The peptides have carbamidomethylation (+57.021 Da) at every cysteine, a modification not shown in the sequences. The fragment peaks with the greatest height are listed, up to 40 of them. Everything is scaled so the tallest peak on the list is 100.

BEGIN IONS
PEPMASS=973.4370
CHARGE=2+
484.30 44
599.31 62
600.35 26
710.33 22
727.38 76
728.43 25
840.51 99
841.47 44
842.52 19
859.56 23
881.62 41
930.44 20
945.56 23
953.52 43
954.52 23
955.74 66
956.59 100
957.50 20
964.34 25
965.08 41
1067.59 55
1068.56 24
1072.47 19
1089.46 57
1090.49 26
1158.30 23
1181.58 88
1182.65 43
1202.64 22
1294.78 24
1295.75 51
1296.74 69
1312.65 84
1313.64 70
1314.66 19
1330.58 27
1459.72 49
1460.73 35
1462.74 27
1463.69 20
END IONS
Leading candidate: WGNEFMNNLLQDSYSK (99%)
Modified residues: none; Formula: C86H124N22O28S; Calculated mass: 1944.8676 Da; Precursor error: -4.2 ppm; Backbone bonds with an ion: 9 of 15; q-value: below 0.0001; Measured neutral mass: 1944.859 Da; Residues whose order the peaks leave open: W1-E4, S13-K16
Fragment matches: 484.30 -> y4 | 599.31 -> y5 | 600.35 -> y5 isotope | 710.33 -> y6-NH3 | 727.38 -> y6 | 728.43 -> y6 isotope | 840.51 -> y7 | 841.47 -> y7 isotope | 953.52 -> y8 | 954.52 -> y8 isotope | 964.34 -> precursor-H2O 2+ | 1067.59 -> y9 | 1068.56 -> y9 isotope | 1089.46 -> b9-NH3 | 1090.49 -> b9-NH3 isotope | 1181.58 -> y10 | 1182.65 -> y10 isotope | 1202.64 -> b10-NH3 | 1312.65 -> y11 | 1313.64 -> y11 isotope | 1330.58 -> b11-NH3 | 1459.72 -> y12 | 1460.73 -> y12 isotope | 1462.74 -> b12 | 1463.69 -> b12 isotope

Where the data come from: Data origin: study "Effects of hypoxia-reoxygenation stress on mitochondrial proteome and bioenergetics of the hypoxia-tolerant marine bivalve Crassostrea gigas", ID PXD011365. Sample origin: Magallana gigas. Protease for the digest: trypsin. Fragment masses are of low resolution, good to about 0.5 m/z.